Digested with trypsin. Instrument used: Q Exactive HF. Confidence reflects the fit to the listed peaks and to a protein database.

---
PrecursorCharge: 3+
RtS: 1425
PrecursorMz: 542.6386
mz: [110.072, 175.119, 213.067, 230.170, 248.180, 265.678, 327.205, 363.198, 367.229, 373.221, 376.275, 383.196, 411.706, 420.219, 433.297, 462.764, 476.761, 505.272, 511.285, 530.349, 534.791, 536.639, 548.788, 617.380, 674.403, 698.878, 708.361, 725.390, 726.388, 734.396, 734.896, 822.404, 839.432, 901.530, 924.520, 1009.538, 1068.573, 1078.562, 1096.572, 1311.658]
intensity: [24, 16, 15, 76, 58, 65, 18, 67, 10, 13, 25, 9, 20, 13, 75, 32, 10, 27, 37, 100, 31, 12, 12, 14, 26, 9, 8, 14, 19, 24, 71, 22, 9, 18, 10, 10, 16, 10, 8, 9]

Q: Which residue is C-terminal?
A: K = lysine.

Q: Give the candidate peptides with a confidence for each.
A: (+229.16)-HRSDGGLGSPGK(+229.16)
Confidence: firm, 99%

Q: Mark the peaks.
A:
m/z 110.07: Imm-H
m/z 230.17: tag ion
m/z 265.68: y3++
m/z 363.20: b4++
m/z 367.23: b1
m/z 376.28: y1
m/z 383.20: b5-NH3++
m/z 411.71: b6-NH3++
m/z 420.22: b6++
m/z 433.30: y2
m/z 476.76: b7++
m/z 505.27: b8++
m/z 530.35: y3
m/z 536.64: prec-H2O+++
m/z 548.79: b9++
m/z 617.38: y4
m/z 674.40: y5
m/z 708.36: b4-NH3
m/z 725.39: b4
m/z 822.40: b6-NH3
m/z 839.43: b6
m/z 901.53: y8
m/z 1009.54: b8
m/z 1068.57: a9
m/z 1078.56: b9-H2O
m/z 1096.57: b9

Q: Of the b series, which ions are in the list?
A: b1, b4, b6, b7, b8 and b9.

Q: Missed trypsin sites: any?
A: 1 in total, after R2.

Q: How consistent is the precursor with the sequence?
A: Taking 542.6423 as the calculated m/z, the error equals -6.8 ppm.

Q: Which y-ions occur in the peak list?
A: y1, y2, y3, y4, y5 and y8.